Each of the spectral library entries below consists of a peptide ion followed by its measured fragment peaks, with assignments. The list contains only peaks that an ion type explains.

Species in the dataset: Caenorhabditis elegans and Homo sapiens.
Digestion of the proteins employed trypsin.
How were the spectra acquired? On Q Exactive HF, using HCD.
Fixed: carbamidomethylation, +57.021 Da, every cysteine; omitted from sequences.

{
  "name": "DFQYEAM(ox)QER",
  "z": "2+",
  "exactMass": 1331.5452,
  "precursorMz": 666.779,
  "msms": {"101.071": [561, "Imm-Q"], "102.055": [113, "Imm-E"], "120.080": [288, "Imm-F"], "136.076": [183, "Imm-Y"], "175.119": [218, "y1"], "235.107": [1000, "a2"], "263.102": [261, "b2"], "276.133": [68, "internal FQ"], "391.159": [200, "b3"], "579.259": [83, "y4"], "586.293": [218, "y5-64"], "650.292": [227, "y5"], "715.332": [198, "y6-64"], "779.332": [231, "y6"], "878.397": [409, "y7-64"], "942.397": [225, "y7"], "1006.454": [80, "y8-64"], "1070.449": [61, "y8"]}
}
Confidence: 0.99

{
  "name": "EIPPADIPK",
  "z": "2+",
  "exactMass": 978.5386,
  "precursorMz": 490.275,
  "msms": {"70.065": [1000, "Imm-P"], "84.044": [55, "Imm-E-18"], "84.081": [146, "Imm-K-17"], "86.096": [393, "Imm-L/I"], "102.055": [53, "a1"], "129.102": [149, "y1-18"], "130.086": [63, "y1-17"], "147.112": [150, "y1"], "215.139": [589, "a2"], "225.121": [34, "b2-18"], "226.153": [55, "y2-18"], "243.133": [46, "b2"], "244.165": [186, "y2"], "284.123": [74, "internal PAD"], "357.248": [56, "y3"], "369.212": [123, "y7^2"], "381.176": [270, "internal PPAD"], "397.207": [69, "internal PADI"], "494.260": [211, "internal PPADI"], "543.311": [27, "y5"], "640.366": [250, "y6"], "737.416": [159, "y7"]}
}
Confidence: 0.99

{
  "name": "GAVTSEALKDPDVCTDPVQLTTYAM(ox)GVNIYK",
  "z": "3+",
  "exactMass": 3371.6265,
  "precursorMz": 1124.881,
  "msms": {"242.149": [143, "internal QL"], "310.175": [654, "y2"], "312.153": [195, "internal PDV"], "325.186": [1000, "internal PVQ"], "329.181": [167, "b4"], "377.112": [293, "internal CTD"], "438.272": [208, "internal PVQL"], "537.302": [610, "y4"], "573.232": [159, "internal PDVCT"], "598.280": [158, "b7-18"], "616.288": [242, "b7"], "688.260": [312, "internal PDVCTD"], "693.393": [367, "y6"], "729.380": [263, "b8"], "776.427": [152, "y7-64"], "840.430": [322, "y7"], "847.465": [276, "y8-64"], "911.463": [542, "y8"], "972.499": [925, "b10"], "1010.530": [231, "y9-64"], "1074.527": [510, "y9"], "1111.578": [281, "y10-64"], "1175.573": [428, "y10"], "1184.579": [283, "b12"], "1212.618": [472, "y11-64"], "1276.621": [857, "y11"], "1283.644": [513, "b13"], "1389.700": [440, "y12"], "1500.723": [164, "y13-17"], "1517.765": [287, "y13"], "1659.739": [684, "b16"], "1713.866": [172, "y15"], "1855.858": [137, "b18"]}
}
Confidence: 0.99